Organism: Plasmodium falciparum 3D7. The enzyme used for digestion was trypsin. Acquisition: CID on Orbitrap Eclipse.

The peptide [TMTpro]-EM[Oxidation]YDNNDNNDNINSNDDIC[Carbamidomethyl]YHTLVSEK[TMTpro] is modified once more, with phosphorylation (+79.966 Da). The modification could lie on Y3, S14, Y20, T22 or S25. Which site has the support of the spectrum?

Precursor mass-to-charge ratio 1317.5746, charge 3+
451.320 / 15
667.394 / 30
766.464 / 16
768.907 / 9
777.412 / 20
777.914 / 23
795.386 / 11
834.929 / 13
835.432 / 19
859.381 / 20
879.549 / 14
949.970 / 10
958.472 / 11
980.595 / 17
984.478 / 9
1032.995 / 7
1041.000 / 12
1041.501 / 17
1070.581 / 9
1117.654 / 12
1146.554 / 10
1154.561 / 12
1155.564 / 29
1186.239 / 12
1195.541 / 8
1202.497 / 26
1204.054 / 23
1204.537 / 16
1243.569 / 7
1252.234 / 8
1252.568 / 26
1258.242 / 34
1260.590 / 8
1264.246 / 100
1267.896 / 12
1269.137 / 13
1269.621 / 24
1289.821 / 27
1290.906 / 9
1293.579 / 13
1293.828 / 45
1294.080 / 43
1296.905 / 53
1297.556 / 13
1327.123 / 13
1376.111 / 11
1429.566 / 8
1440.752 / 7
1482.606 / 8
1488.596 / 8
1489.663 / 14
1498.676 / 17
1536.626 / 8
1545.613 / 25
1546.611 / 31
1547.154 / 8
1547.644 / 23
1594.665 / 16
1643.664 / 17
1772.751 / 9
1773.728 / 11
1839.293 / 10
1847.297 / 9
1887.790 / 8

Putting the modification on S14 matches y10++ at 777.412, y11++ at 834.929 and y9+ at 1440.752; putting it on Y20 does not. Localization to S14 is in line with y10++ at 777.412, y11++ at 834.929 and y6+ at 980.595; localization to T22 is not. When tested against b4+ at 859.381, b7+ at 1202.497 and b10+ at 1545.613, the placement at S14 holds and the placement at Y3 does not. The location is S14: [TMTpro]-EM[Oxidation]YDNNDNNDNINS[Phospho]NDDIC[Carbamidomethyl]YHTLVSEK[TMTpro].

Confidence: firm, 99%
Fragment annotation: 451.320 y1+, 667.394 y3+, 766.464 y4+, 768.907 y10-NH3++, 777.412 y10++, 777.914 y10++ isotope, 795.386 b4-CH4SO+, 834.929 y11++, 835.432 y11++ isotope, 859.381 b4+, 879.549 y5+, 980.595 y6+, 1041.000 y15-H3PO4++, 1041.501 y15-H3PO4++ isotope, 1117.654 y7+, 1154.561 y17-H3PO4++, 1202.497 b7+, 1440.752 y9+, 1545.613 b10+, 1546.611 b10+ isotope, 1772.751 b12+